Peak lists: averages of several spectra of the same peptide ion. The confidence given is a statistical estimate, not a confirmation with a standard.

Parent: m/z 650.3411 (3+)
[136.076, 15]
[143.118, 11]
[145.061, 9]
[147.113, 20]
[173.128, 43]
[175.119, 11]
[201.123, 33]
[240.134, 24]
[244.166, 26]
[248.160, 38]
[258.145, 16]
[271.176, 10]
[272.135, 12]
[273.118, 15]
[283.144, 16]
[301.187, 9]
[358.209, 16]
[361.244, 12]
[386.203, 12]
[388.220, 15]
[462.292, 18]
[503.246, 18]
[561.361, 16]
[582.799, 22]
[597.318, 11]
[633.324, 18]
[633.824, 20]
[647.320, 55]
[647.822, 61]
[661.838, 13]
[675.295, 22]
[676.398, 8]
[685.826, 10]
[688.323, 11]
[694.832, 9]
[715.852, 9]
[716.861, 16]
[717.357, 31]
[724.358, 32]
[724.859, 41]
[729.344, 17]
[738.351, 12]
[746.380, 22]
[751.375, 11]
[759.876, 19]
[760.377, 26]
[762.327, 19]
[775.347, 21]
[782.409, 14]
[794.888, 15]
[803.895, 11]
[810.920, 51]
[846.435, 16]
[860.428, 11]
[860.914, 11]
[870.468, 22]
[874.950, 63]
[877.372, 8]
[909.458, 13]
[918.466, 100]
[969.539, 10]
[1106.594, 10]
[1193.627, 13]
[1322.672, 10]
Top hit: ISGAGIQESHVH[Carbamidomethyl]DVTITK [near certain]
Modifications: carbamidomethylation on H12
Calculated mass: 1948.0014 Da
Intensity explained: 53%
Protein match: Inosine-5'-monophosphate dehydrogenase (guaB, P0ADG7)
Residues: 462-479
Order taken from the database: I6-Q7, H12-D13
Ion assignments: 147.113 = y1 | 248.160 = y2 | 361.244 = y3 | 462.292 = y4 | 561.361 = y5 | 870.468 = y7 | 969.539 = y8 | 1106.594 = y9 | 1193.627 = y10 | 597.318 = y10^2+ | 1322.672 = y11 | 661.838 = y11^2+ | 782.409 = y13^2+ | 810.920 = y14^2+ | 846.435 = y15^2+ | 874.950 = y16^2+ | 918.466 = y17^2+ | 201.123 = b2 | 258.145 = b3 | 386.203 = b5 | 694.832 = b13^2+ | 794.888 = b15^2+ | 716.861 = y12-18^2+ | 717.357 = y12-17^2+ | 909.458 = y17-18^2+ | 240.134 = b3-18 | 685.826 = b13-18^2+ | 173.128 = a2 | 358.209 = a5 | 145.061 = int(SG) | 273.118 = int(SGAG)

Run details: The biological source of the sample is Escherichia coli. Spectra were acquired by HCD fragmentation.